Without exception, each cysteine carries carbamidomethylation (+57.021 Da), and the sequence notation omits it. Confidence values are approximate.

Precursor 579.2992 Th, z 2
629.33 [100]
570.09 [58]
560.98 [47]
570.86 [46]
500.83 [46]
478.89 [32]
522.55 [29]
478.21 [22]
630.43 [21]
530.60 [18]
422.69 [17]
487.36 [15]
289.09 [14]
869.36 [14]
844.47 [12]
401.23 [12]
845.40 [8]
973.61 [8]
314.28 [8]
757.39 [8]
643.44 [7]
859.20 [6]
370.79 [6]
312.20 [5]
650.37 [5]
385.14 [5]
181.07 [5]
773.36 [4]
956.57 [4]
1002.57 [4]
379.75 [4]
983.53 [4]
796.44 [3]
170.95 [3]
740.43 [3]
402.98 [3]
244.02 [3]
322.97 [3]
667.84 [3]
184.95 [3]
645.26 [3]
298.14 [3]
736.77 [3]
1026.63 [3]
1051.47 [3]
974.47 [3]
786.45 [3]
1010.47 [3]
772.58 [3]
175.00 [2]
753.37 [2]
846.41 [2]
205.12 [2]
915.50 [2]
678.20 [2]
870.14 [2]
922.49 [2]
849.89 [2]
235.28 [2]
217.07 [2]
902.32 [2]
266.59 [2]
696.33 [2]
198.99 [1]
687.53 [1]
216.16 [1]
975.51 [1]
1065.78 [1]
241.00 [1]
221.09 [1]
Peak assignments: 175.00 -> y1 +R, 289.09 -> y2 +N, 629.33 -> y5 +PNE, 757.39 -> y6 +K, 844.47 -> y7 +S, 422.69 -> y7++, 973.61 -> y8 +E, 487.36 -> y8++, 314.28 -> b3 +LAE, 401.23 -> b4 +S, 869.36 -> b8, 983.53 -> b9 +N, 956.57 -> y8-NH3, 478.21 -> y8-H2O++, 1026.63 -> y9-H2O, 570.09 -> precursor-H2O++, 630.43 -> y5 isotope, 845.40 -> y7 isotope, 974.47 -> y8 isotope
Putative peptide: LAESKPNENR [confident]
Modifications: none
Chemical formula: C47H80N16O18
Theoretical neutral mass: 1156.5836 Da
Precursor error: +0.2 ppm
Intensity explained: 49%

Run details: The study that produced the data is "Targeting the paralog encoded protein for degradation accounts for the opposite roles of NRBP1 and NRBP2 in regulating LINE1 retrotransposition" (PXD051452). Organism(s): Homo sapiens. Sample details: strain: MCF-7; material: cells; extract: immunoprecipitate, in-gel trypsin digest. Digestion: trypsin. MS2 resolution: low (0.5 m/z tolerance).